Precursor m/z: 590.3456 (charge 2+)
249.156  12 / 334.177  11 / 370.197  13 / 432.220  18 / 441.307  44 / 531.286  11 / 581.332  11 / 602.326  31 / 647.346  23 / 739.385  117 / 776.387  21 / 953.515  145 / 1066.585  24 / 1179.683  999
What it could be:
1. LIK[hydroxyisobutyryl]HAVQER (0.90)
Formula: C52H90N16O15; Theoretical neutral mass: 1178.6772 Da; Precursor error: -0.4 ppm; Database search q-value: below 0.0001; Protein match: 116 kDa U5 small nuclear ribonucleoprotein component (Eftud2, O08810); Protein positions: 241-249
Annotation:
y3 432.220
y4 531.286
y5 602.326
y6 739.385
y6^2+ 370.197
y7 953.515
b3 441.307
precursor 1179.683

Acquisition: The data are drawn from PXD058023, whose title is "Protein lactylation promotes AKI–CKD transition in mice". The sample analysed here came from Mus musculus. Recorded for this sample: material: kidney. Enzyme: trypsin. The experiment used timsTOF Pro as its mass spectrometer. Peaks come from MaxQuant's processed lists, in which most multiply charged fragments are given as 1+.